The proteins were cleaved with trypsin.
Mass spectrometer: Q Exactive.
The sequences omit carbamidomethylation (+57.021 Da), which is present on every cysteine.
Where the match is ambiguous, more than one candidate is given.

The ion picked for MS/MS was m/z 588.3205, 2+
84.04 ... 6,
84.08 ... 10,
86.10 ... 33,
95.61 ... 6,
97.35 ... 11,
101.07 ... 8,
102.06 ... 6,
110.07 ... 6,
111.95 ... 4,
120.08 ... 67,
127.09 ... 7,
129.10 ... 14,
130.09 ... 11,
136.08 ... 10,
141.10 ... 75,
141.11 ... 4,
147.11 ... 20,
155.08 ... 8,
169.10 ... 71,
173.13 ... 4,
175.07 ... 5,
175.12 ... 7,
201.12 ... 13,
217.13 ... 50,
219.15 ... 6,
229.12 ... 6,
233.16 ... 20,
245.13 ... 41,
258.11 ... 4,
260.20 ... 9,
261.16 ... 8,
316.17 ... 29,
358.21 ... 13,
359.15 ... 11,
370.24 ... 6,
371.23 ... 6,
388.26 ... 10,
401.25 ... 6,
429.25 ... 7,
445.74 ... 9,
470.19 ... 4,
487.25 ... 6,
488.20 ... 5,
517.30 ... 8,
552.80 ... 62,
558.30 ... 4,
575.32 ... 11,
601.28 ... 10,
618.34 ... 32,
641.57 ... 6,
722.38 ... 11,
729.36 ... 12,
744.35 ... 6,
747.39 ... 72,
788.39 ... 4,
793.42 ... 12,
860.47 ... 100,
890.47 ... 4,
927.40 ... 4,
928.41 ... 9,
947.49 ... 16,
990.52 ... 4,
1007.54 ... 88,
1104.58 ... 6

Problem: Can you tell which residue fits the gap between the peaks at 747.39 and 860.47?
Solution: The distance between the peaks is 113.08, which fits the residue mass of leucine or isoleucine (L/I), 113.08.

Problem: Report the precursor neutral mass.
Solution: With 1.00728 as the proton mass, (m/z − 1.00728) × 2 = 1174.626 Da.

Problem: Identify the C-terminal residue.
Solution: Lysine, written K.

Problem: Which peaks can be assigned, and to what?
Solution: y1 +K = 147.11; y2 +L = 260.20; y3 +Q = 388.26; y4 +E = 517.30; y5 +T = 618.34; y6 +E = 747.39; y7 +L = 860.47; y8 +F = 1007.54; y9 +P = 1104.58; y9++ = 552.80; b2 +AP = 169.10; b3 +F = 316.17; b4 +L = 429.25; b5 +E = 558.30; y1-H2O = 129.10; y1-NH3 = 130.09; y3-H2O = 370.24; y3-NH3 = 371.23; a2 = 141.10; a4 = 401.25; int. PF-CO = 217.13; int. FL-CO = 233.16; int. PF = 245.13; int. EQ = 258.11; int. FL = 261.16; int. PFL = 358.21; int. TEQ = 359.15; int. PFLE = 487.25; int. ETEQ = 488.20; imm. E-H2O = 84.04; imm. K-NH3 = 84.08; imm. L/I = 86.10; imm. Q = 101.07; imm. E = 102.06; imm. F = 120.08

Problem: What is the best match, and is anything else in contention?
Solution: APFLETEQLK, 0.99